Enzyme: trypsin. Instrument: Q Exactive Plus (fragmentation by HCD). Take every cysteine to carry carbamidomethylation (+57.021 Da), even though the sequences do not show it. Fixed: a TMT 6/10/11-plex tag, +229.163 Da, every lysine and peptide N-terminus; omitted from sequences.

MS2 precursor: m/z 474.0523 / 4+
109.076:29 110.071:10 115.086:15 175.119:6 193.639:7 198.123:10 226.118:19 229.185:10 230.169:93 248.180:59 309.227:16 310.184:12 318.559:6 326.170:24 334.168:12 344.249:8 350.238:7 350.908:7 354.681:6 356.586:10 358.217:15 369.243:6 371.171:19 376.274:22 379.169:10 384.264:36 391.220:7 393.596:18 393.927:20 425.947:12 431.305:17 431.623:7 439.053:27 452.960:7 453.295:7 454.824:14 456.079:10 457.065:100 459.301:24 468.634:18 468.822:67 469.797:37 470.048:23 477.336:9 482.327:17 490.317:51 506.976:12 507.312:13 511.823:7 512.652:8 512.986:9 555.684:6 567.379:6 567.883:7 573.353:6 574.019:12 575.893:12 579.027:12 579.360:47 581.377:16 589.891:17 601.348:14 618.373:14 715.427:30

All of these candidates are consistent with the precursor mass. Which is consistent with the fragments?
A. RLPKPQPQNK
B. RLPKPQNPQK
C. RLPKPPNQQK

A = RLPKPQPQNK. b and y ions matched to peaks: 13 for A, 9 for B and 5 for C.

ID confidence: very high
Marked peaks:
193.639	b1^2
230.169	whole tag
318.559	b4^3
350.908	b5^3
358.217	y4^2
376.274	y1
393.596	b6^3
393.927	b6^3+i
425.947	b7^3
468.634	b8^3
468.822	b4-NH3^2
469.797	precursor-NH3^4
470.048	precursor-NH3^4+i
477.336	b4^2
482.327	b2-NH3
490.317	y2
581.377	b6-NH3^2
589.891	b6^2
601.348	y3-NH3
618.373	y3
715.427	y4